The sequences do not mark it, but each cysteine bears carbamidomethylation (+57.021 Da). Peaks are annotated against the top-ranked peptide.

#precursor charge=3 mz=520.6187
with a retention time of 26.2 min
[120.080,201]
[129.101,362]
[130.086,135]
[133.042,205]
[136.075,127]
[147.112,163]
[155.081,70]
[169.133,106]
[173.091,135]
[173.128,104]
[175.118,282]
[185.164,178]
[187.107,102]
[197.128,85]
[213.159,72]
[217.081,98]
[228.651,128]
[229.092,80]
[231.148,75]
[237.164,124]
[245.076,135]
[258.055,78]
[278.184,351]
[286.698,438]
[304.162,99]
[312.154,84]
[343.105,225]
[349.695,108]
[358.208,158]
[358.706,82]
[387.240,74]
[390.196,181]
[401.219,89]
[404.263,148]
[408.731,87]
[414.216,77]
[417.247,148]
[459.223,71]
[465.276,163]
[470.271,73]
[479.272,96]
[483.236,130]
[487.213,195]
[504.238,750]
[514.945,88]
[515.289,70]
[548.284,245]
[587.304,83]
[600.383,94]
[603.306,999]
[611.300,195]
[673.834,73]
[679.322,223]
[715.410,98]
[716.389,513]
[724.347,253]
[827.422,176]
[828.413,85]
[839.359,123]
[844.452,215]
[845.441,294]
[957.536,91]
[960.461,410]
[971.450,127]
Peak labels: 147.112 is y1 | 390.196 is y3 | 504.238 is y4 | 603.306 is y5 | 716.389 is y6 | 960.461 is y8 | 129.101 is b2(2+) | 404.263 is b3 | 600.383 is b5 | 715.410 is b6 | 358.208 is b6(2+) | 844.452 is b7 | 957.536 is b8 | 479.272 is b8(2+) | 130.086 is y1-NH3 | 487.213 is y4-NH3 | 828.413 is y7-NH3 | 387.240 is b3-NH3 | 349.695 is b6-NH3(2+) | 827.422 is b7-NH3 | 414.216 is b7-NH3(2+) | 470.271 is b8-H2O(2+) | 514.945 is precursor-NH3(3+) | 169.133 is PV-CO internal | 185.164 is LV-CO internal | 197.128 is PV internal | 213.159 is LV internal | 217.081 is DE-CO internal | 229.092 is NN internal | 245.076 is DE internal | 312.154 is PVD internal | 459.223 is FPVD internal | 120.080 is Imm-F
ID: KKFPVDELVNNEK
Probability correct: 99%
Modifications: none | Precursor mass error: -0.8 ppm | Intensity explained: 56% | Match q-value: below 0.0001

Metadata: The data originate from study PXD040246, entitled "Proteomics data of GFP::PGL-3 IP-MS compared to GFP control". Source organism: Caenorhabditis elegans. Conditions of this sample: material: embryos; treatment: heat stress (26 °C); extract: GFP-Trap immunoprecipitation. Digest: trypsin. Which instrument and fragmentation? Orbitrap Exploris 480 and HCD.